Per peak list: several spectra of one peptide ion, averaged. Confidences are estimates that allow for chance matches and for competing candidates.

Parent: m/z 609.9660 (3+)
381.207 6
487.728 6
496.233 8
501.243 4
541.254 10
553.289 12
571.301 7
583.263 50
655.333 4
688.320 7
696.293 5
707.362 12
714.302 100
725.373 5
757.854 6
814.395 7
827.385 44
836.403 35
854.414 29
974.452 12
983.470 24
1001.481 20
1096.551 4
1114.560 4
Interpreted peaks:
mz,ion
381.21,y3
487.73,y8^2+
496.23,y4
501.24,b9^2+
553.29,b5-H2O
571.30,b5
583.26,y5
696.29,y6-H2O
707.36,b7-H2O
714.30,y6
725.37,b7
757.85,y13^2+
814.40,y14^2+
827.39,y7
836.40,b8-H2O
854.41,b8
974.45,y8
983.47,b9-H2O
1001.48,b9
1096.55,b10-H2O
1114.56,b10
Top candidate: EAIKEPGEFLMSDFSK
Probability: 0.99
Modified residues: none
Formula: C82H126N18O27S
Intensity explained: 95%
Backbone bonds with an ion: 10 of 15

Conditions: This one is from Zea mays. Spectra were acquired by CID fragmentation.